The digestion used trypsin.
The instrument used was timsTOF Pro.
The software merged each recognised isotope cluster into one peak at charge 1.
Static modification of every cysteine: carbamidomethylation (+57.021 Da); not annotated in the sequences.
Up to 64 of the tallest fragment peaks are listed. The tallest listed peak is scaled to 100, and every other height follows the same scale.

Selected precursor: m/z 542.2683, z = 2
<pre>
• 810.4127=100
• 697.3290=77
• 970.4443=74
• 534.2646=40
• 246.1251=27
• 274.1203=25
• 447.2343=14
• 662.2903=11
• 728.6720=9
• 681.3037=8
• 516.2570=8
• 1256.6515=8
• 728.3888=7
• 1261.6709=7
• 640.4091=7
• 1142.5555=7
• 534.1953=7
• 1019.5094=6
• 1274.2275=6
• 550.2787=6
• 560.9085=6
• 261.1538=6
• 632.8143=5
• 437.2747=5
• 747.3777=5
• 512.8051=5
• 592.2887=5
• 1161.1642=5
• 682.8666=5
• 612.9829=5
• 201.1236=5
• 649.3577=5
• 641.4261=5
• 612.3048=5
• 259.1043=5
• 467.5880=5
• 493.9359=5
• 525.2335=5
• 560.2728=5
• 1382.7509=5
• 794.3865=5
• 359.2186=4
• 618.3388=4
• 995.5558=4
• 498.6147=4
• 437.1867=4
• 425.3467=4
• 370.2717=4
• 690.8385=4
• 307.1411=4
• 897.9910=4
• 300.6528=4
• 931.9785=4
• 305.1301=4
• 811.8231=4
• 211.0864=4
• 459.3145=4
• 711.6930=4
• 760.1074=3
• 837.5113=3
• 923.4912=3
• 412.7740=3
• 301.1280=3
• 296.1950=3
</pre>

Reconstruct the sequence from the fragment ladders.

The 2+ precursor ion, m/z 542.2683, has neutral mass 1082.522 Da.

From a start of water plus a proton (19.018), the y ions read from the C-terminal end:
y2 261.1538: +242.1360 = a mass that would fit E + L/I, or K + N
y3 447.2343: +186.0805 = W
y4 534.2646: +87.0303 = S
y5 697.3290: +163.0644 = Y
y6 810.4127: +113.0837 = L/I
y7 970.4443: +160.0316 = C(+57.02)
MH+ minus the last y ion: 113.09 = L/I

The steps fix LCLYSW[242.1360 Da], where a mass stands for residues that they leave open. L stands for leucine or isoleucine, which have the same mass.

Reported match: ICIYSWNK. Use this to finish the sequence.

NK accounts for the 242.1360 gap (calc. 242.138).
The peptide's calculated mass is 1082.522 Da.

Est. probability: 99%
Peak labels: a2 246.13 | y2 261.15 | b2 274.12 | WN internal 301.13 | CIY internal 437.19 | y3 447.23 | y4-H2O 516.26 | y4 534.26 | y5 697.33 | y6 810.41 | y7 970.44